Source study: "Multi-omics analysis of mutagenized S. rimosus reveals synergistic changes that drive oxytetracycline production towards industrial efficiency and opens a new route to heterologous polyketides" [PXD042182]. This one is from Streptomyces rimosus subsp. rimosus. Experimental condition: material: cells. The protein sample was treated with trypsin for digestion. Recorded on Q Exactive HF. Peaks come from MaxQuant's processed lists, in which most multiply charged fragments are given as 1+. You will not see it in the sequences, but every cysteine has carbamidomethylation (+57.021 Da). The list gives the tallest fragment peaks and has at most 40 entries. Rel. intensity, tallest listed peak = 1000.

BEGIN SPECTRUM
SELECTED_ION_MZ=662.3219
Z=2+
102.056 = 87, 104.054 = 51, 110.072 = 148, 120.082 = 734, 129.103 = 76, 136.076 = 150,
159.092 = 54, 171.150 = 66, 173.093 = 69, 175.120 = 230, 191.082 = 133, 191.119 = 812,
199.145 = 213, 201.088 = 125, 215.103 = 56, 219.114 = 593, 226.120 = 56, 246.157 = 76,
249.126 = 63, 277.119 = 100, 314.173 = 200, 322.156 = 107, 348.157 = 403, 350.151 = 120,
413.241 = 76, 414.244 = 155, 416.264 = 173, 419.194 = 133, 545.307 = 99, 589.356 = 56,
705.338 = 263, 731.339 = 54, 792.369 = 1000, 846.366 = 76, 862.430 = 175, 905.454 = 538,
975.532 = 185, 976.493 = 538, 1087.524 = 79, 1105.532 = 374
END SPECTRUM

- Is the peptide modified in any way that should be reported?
  Nope.

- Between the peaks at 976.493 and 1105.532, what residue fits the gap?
  The peaks are 129.039 apart, matching glutamate (E) with residue mass 129.043.

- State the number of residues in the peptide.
  Length: 12 residues.

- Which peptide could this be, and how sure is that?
  AFEALSCEGLAR
Confidence in the match: 99%

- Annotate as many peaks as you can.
  Imm-E at 102.056; Imm-F at 120.082; int. EA-CO at 173.093; y1+ at 175.120; a2+ at 191.119; int. EA at 201.088; b2+ at 219.114; y2+ at 246.157; int. FE-CO at 249.126; int. FE at 277.119; int. EAL at 314.173; b3+ at 348.157; y4+ at 416.264; b4+ at 419.194; y5+ at 545.307; y6+ at 705.338; y7+ at 792.369; y8+ at 905.454; y9+ at 976.493; y10-H2O+ at 1087.524; y10+ at 1105.532

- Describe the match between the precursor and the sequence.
  By calculation the m/z is 662.3217, which means an error of +0.3 ppm.

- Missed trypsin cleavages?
  None were missed.

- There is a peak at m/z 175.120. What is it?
  m/z 175.120 represents y1+, namely the last residue (R), charge 1+.

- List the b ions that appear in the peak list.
  b2, b3 and b4.